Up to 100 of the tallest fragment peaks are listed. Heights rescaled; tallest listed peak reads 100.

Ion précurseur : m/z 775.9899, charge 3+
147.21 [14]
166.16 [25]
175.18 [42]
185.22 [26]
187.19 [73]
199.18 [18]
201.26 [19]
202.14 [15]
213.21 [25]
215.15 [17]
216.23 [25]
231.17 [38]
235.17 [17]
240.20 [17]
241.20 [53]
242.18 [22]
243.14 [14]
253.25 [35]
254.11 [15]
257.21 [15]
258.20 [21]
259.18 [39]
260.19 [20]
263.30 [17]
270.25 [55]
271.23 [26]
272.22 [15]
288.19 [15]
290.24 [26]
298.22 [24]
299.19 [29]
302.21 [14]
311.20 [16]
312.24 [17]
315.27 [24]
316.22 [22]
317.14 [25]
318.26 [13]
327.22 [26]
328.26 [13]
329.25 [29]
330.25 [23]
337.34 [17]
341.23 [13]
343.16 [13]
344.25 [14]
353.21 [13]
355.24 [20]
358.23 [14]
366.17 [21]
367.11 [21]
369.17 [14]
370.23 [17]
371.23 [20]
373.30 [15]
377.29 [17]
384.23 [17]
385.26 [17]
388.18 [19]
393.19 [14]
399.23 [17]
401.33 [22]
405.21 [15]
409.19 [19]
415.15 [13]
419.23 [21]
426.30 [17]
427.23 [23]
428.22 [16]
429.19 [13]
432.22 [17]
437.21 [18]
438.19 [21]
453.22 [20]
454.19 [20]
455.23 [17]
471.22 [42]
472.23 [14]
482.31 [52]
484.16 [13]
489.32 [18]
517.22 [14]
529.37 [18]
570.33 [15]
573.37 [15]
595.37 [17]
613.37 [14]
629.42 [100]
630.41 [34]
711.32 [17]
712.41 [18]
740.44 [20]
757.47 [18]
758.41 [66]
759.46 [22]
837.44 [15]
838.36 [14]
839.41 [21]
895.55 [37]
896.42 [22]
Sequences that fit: {"EEGEEEEEGGENIHEPIEDR": "85%"}
Mods: none
Formula: C93H140N26O44
Error: -1.6 ppm
Explained intensity: 26%
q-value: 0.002
Species: Apis mellifera
Observed mass: 2324.948 Da
Order taken from the database: G3-I13, P16-I17
Marked peaks: 629.42 y5 | 758.41 y6 | 241.20 b2-H2O | 175.18 y1 | 259.18 b2 | 231.17 a2 | 895.55 y7 | 630.41 y5 isotope | 290.24 y2 | 298.22 b3-H2O | 427.23 b4-H2O | 896.42 y7 isotope | 759.46 y6 isotope | 419.23 y3 | 740.44 y6-H2O | 288.19 a3

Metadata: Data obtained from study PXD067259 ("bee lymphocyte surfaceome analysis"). The origin of the sample is Apis mellifera. Experimental condition: material: hemocytes; extract: cell-surface tryptic shaving peptides. The proteins were cleaved with trypsin. Fragment spectra were generated by HCD and measured on Orbitrap Exploris 240. Fragment tolerance: 0.5 m/z.